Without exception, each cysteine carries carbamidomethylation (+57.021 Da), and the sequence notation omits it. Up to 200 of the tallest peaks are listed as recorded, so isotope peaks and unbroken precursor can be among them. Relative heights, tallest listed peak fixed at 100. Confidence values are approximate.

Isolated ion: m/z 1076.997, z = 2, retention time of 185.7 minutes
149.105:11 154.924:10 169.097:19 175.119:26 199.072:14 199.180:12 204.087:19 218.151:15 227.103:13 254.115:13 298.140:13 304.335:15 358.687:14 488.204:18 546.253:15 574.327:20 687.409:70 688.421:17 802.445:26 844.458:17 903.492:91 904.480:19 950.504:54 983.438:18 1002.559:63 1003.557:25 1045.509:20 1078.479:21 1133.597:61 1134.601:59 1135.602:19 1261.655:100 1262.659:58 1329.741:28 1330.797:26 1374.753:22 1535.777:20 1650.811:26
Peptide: DVCQDCIQMVTDIQTAVR with an M+1 precursor
Probability: 90%
Mods: only the fixed ones; Calculated monoisotopic mass: 2150.9759 Da; Precursor neutral mass: 2151.979 Da (M+1 peak); Residues whose order the peaks leave open: D1-C6, Q14-V17
What each peak is:
y1	175.119
y5	574.327
y6	687.409
y7	802.445
y8	903.492
y9	1002.559
y9+i	1003.557
y10	1133.597
y10+i	1134.601
y10+2i	1135.602
y11	1261.655
y11+i	1262.659
y12	1374.753

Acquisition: Taxon: Homo sapiens. The sample: material: colon mucosa biopsy; clinical group: rheumatoid arthritis, gastrointestinal healthy; method: label-free LC-MS/MS, Q Exactive Plus, positive DDA. Fragment ions were generated by HCD.